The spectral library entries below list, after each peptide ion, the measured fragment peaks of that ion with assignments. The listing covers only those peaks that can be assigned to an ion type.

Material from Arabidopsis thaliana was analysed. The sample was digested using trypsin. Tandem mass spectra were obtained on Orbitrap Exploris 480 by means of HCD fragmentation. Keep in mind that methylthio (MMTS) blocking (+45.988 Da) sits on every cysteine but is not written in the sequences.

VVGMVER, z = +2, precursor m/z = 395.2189
158.093 1 y1-NH3
171.150 50 a2
175.119 12 y1
189.069 1 internal GM
199.145 10 b2
229.119 1 internal VE
287.136 2 y2-NH3
288.137 2 internal VGM
386.203 2 y3-NH3
403.232 5 y3
534.271 2 y4
574.268 1 y5-NH3
591.293 100 y5
690.361 21 y6
Estimated probability: 0.99

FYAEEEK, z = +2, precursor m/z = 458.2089
120.081 100 immonium F
129.103 9 y1-H2O
130.087 6 y1-NH3
136.076 55 immonium Y
147.113 10 y1
173.093 2 internal AE-CO
201.088 8 internal AE
207.114 2 internal YA-CO
235.109 3 internal YA
241.083 2 internal EE-H2O
258.146 10 y2-H2O
259.093 5 internal EE
276.156 12 y2
283.145 39 a2
311.140 5 b2
330.130 7 internal AEE
364.153 2 internal YAE
387.188 10 y3-H2O
388.137 2 internal EEE
405.199 8 y3
493.194 2 internal YAEE
516.230 4 y4-H2O
534.242 7 y4
587.267 2 y5-H2O
605.279 53 y5
750.337 1 y6-H2O
768.343 27 y6
Estimated probability: 0.99

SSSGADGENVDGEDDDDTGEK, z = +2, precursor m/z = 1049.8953
147.114 15 y1
244.093 14 b3-H2O
301.115 20 b4-H2O
331.126 12 internal SGAD
333.177 15 y3
372.152 17 b5-H2O
434.225 35 y4
549.255 12 y5
664.280 19 y6
673.241 15 b8-H2O
779.302 16 y7
894.336 35 y8
1080.399 89 y10
1177.415 22 y11-H2O
1195.429 100 y11
1294.491 31 y12
1408.538 38 y13
1594.607 26 y15
Estimated probability: 0.99

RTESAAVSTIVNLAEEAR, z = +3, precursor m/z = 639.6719
169.098 7 internal VS-H2O
175.119 27 y1
187.108 12 internal VS
214.120 7 internal VN
228.135 5 internal NL
246.157 20 y2
308.657 9 b6²⁺
327.204 5 internal IVN
358.192 19 b7²⁺
375.200 11 y3
392.703 15 b8-H2O²⁺
443.227 18 b9-H2O²⁺
499.768 14 b10-H2O²⁺
504.243 19 y4
545.269 14 b5
575.279 64 y5
588.314 6 a6
616.306 68 b6
671.875 4 b13²⁺
672.374 4 b13²⁺ iso1
687.381 13 a7
688.365 25 y6
715.377 34 b7
784.396 20 b8-H2O
785.387 14 b8-NH3
802.407 100 b8
875.462 8 a9
884.447 12 y8-NH3
885.445 53 b9-H2O
901.476 87 y8
903.455 48 b9
988.544 14 a10
1014.563 12 y9
1016.541 25 b10
1115.608 11 b11
1202.639 7 y11
1229.653 7 b12
Estimated probability: 0.99

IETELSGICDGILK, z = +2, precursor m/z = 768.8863
129.103 19 y1-H2O
147.113 20 y1
173.129 24 internal LS-CO
201.124 20 internal LS
203.104 21 internal ET-CO
213.088 17 internal ET-H2O
215.139 78 a2
231.098 53 internal ET
242.187 8 y2-H2O
243.135 86 b2
260.198 13 y2
326.172 22 b3-H2O
344.184 30 b3
430.303 33 y4
435.139 13 internal GICD
455.216 24 b4-H2O
473.225 20 b4
694.329 43 y6
807.414 9 y7
864.433 58 y8
951.468 100 y9
1064.555 65 y10
1193.593 10 y11
1294.639 49 y12
Estimated probability: 0.99